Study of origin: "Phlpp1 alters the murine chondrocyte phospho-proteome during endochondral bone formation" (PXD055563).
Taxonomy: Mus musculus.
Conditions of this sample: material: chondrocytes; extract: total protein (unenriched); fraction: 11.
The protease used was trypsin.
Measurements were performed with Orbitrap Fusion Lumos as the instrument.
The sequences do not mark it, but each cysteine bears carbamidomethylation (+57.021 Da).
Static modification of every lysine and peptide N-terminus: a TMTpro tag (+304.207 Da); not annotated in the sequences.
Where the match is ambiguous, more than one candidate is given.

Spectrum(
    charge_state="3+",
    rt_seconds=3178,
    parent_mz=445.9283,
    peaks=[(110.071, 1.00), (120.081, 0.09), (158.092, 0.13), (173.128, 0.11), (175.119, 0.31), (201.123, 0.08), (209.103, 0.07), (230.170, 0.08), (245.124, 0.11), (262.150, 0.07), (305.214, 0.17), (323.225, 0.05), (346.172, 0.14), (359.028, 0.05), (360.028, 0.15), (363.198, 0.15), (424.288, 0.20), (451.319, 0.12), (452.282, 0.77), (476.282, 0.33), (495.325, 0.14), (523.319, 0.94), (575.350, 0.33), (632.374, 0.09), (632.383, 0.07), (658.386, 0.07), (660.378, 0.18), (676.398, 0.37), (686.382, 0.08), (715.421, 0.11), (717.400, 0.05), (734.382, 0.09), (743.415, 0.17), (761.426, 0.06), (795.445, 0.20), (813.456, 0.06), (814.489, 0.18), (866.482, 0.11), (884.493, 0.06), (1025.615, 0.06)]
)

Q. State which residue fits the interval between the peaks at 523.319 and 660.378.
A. Delta = 137.059; match: histidine (H) (residue mass 137.059).

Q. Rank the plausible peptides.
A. FAHTVITSR [0.99]

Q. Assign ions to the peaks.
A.
175.119	y1 +R
262.150	y2 +S
363.198	y3 +T
476.282	y4 +I
575.350	y5 +V
676.398	y6 +T
813.456	y7 +H
884.493	y8 +A
452.282	b1 +F
523.319	b2 +A
660.378	b3 +H
761.426	b4 +T
158.092	y1-NH3
245.124	y2-NH3
346.172	y3-NH3
658.386	y6-H2O
795.445	y7-H2O
866.482	y8-H2O
743.415	b4-H2O
424.288	a1
495.325	a2
632.383	a3
173.128	int(TV-CO)
201.123	int(TV)
209.103	int(AH)
110.071	H immonium
120.081	F immonium
305.214	cleaved tag

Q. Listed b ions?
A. b1, b2, b3 and b4.

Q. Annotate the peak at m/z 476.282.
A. m/z 476.282 represents y4, namely the last 4 residues (ITSR), charge 1+.

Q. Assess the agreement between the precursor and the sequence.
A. The computed m/z is 445.9283; the error is therefore 0.0 ppm.

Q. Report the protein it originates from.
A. Inter-alpha-trypsin inhibitor heavy chain H4 (ITIH4, Q3T052, Bos taurus), residues 49 to 57.